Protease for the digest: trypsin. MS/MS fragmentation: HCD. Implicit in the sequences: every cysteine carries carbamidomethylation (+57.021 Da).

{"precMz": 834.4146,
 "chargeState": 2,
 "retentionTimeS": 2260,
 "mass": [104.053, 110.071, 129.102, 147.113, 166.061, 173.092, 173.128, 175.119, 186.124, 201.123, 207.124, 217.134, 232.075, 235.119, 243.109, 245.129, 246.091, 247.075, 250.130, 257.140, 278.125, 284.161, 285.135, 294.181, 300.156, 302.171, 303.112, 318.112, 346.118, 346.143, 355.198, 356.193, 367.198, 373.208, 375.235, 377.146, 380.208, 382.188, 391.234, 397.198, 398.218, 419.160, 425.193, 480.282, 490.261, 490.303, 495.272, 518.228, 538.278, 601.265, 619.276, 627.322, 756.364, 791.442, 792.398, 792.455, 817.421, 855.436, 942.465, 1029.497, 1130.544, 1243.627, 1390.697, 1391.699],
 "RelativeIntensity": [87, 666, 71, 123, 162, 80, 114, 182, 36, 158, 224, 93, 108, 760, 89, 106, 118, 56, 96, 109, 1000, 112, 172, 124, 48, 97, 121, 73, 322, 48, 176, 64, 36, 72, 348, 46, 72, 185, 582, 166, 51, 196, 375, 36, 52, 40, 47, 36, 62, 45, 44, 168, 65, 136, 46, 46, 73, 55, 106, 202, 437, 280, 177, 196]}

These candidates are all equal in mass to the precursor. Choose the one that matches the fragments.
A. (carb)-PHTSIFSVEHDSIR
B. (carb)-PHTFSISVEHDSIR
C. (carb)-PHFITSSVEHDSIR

Answer: C
The b and y ion matches total 9 for A, 9 for B and 14 for C.

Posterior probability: 99%
Annotated peaks:
110.07	Imm-H
173.13	int SI-CO
175.12	y1
201.12	int SI
250.13	a2
257.14	int HF-CO
278.13	b2
284.16	int ITS-H2O
285.14	int HF
302.17	int ITS
375.24	y3
397.20	a3
398.22	int HFI
425.19	b3
490.26	y4
538.28	b4
627.32	y5
756.36	y6
855.44	y7
942.47	y8
1029.50	y9
1130.54	y10
1243.63	y11
1390.70	y12
1391.70	y12 isotope